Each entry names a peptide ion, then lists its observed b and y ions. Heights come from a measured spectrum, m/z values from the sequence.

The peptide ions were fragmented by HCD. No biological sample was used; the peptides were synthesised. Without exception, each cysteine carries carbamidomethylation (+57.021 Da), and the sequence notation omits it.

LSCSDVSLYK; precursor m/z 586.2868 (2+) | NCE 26
147.113	110	y1
201.123	500	b2
310.176	170	y2
361.154	40	b3
423.260	50	y3
448.186	20	b4
486.229	999	y8²⁺
510.292	220	y4
529.745	340	y9²⁺
563.213	40	b5
609.361	160	y5
662.281	30	b6
724.388	230	y6
749.313	20	b7
811.420	749	y7
971.450	959	y8
1058.482	759	y9

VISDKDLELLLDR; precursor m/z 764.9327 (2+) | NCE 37
175.119	859	y1
213.160	420	b2
290.146	140	y2
300.192	60	b3
403.230	250	y3
415.219	30	b4
516.314	340	y4
543.314	20	b5
557.827	180	y9²⁺
615.340	60	y10²⁺
629.398	619	y5
658.341	90	b6
658.856	180	y11²⁺
715.398	80	y12²⁺
758.441	559	y6
771.425	20	b7
871.525	889	y7
900.467	20	b8
986.552	999	y8
1013.551	10	b9
1114.647	370	y9
1229.674	180	y10
1316.706	799	y11
1429.790	30	y12

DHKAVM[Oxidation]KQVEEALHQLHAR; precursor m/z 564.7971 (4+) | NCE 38
175.119	460	y1
192.111	40	y3²⁺
246.156	210	y2
248.653	20	y4²⁺
253.093	999	b2
312.682	20	y5²⁺
381.212	390	y6²⁺
383.215	420	y3
413.716	60	b7²⁺
437.754	120	y7²⁺
452.225	210	b4
473.272	140	y8²⁺
477.745	40	b8²⁺
496.299	569	y4
520.286	120	y13³⁺
527.279	20	b9²⁺
537.794	150	y9²⁺
551.294	140	b5
569.298	30	y14³⁺
591.800	20	b10²⁺
602.315	280	y10²⁺
624.358	819	y5
626.000	30	y16³⁺
651.849	360	y11²⁺
668.698	50	y17³⁺
691.840	60	b12²⁺
698.329	100	b6
715.879	100	y12²⁺
761.417	539	y6
779.926	80	y13²⁺
826.424	30	b7
874.501	140	y7
945.538	90	y8
1074.580	80	y9
1203.623	70	y10
1302.691	20	y11

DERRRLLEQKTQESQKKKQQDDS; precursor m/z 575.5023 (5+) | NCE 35
106.050	960	y1
221.077	392	y2
336.104	39	y3
356.868	98	b8³⁺
357.194	98	b5²⁺
399.555	98	b9³⁺
401.178	20	b3
424.709	98	y7²⁺
442.253	999	b10³⁺
464.162	39	y4
470.278	294	b7²⁺
475.936	274	b11³⁺
488.757	39	y8²⁺
518.622	118	b12³⁺
534.799	529	b8²⁺
557.279	39	b4
561.636	196	b13³⁺
590.647	196	b14³⁺
596.302	196	y10²⁺
598.828	274	b9²⁺
602.638	39	y15³⁺
633.333	176	b15³⁺
660.823	157	y11²⁺
662.876	450	b10²⁺
676.031	118	b16³⁺
713.380	59	b5
718.729	59	b17³⁺
720.316	98	y6
724.852	118	y12²⁺
775.376	215	y13²⁺
841.950	20	b13²⁺
848.411	59	y7
949.496	20	b15²⁺

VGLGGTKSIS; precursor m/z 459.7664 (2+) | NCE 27
106.050	170	y1
157.097	190	b2
219.134	40	y2
270.181	100	b3
327.203	40	b4
350.703	20	b8²⁺
381.721	220	y8²⁺
410.232	20	y9²⁺
434.261	40	y4
535.309	40	y5
592.330	200	y6
649.352	999	y7
700.399	280	b8
762.436	200	y8
813.483	120	b9
819.457	599	y9

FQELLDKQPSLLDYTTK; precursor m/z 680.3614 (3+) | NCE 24
147.113	21	y1
248.160	21	y2
276.134	580	b2
349.208	32	y3
370.695	11	y6²⁺
405.177	193	b3
501.766	107	b8²⁺
512.271	97	y4
518.261	107	b4
519.279	516	y9²⁺
550.293	21	b9²⁺
583.309	21	y10²⁺
593.809	64	b10²⁺
627.298	140	y5
631.345	86	b5
647.356	97	y11²⁺
650.351	54	b11²⁺
704.870	204	y12²⁺
706.893	21	b12²⁺
740.383	247	y6
746.372	54	b6
761.412	301	y13²⁺
764.406	21	b13²⁺
817.954	301	y14²⁺
853.467	161	y7
874.467	215	b7
882.475	999	y15²⁺
940.499	107	y8
946.504	54	y16²⁺
946.986	54	b16²⁺
1002.525	204	b8
1037.551	483	y9
1165.610	32	y10
1186.610	11	b10

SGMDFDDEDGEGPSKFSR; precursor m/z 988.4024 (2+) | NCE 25
391.128	200	b4
409.219	200	y3
778.421	599	y7
793.342	999	y14²⁺
850.855	400	y15²⁺
916.376	200	y16²⁺
964.485	999	y9
1012.320	400	b9
1079.512	400	y10
1208.554	400	y11
1323.581	400	y12
1438.608	400	y13

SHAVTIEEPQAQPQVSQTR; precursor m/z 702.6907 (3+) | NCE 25
225.098	20	b2
296.135	30	b3
395.204	60	b4
404.225	20	y3
408.222	430	y7²⁺
472.251	20	y8²⁺
482.740	30	b9²⁺
491.257	140	y4
496.251	40	b5
546.770	100	b10²⁺
582.288	160	b11²⁺
590.326	50	y5
609.336	70	b6
620.326	320	y11²⁺
646.318	130	b12²⁺
684.847	20	y12²⁺
718.384	30	y6
738.378	110	b7
808.407	20	b15²⁺
815.437	999	y7
867.421	500	b8
943.496	140	y8
1014.533	110	y9
1092.532	60	b10
1163.569	70	b11
1239.644	20	y11
1291.628	130	b12

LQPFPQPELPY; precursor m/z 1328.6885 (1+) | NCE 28
242.150	100	b2
279.134	120	y2
339.203	50	b3
392.218	50	y3
486.271	90	b4
583.324	50	b5
618.313	529	y5
711.382	260	b6
746.372	20	y6
808.435	30	b7
843.425	849	y7
937.478	100	b8
990.493	50	y8
1050.562	579	b9
1087.546	999	y9
1147.615	30	b10
1215.604	20	y10

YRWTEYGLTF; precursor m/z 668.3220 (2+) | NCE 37
166.086	561	y1
267.134	550	y2
320.172	123	b2
506.251	34	b3
585.783	11	b9²⁺
607.299	67	b4
736.341	415	b5
899.405	112	b6
956.426	999	b7
1069.510	270	b8
1170.558	34	b9

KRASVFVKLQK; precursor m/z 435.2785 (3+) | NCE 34
147.113	418	y1
222.140	91	b4²⁺
258.679	127	y4²⁺
271.674	91	b5²⁺
275.171	345	y2
285.203	55	b2
308.213	109	y5²⁺
345.208	182	b6²⁺
381.747	164	y6²⁺
388.255	763	y3
394.742	91	b7²⁺
443.272	327	b4
458.790	91	b8²⁺
515.332	291	b9²⁺
516.350	999	y4
542.341	799	b5
579.361	55	b10²⁺
588.367	91	y10²⁺
615.419	600	y5
689.409	963	b6
762.487	345	y6
788.478	545	b7
916.573	182	b8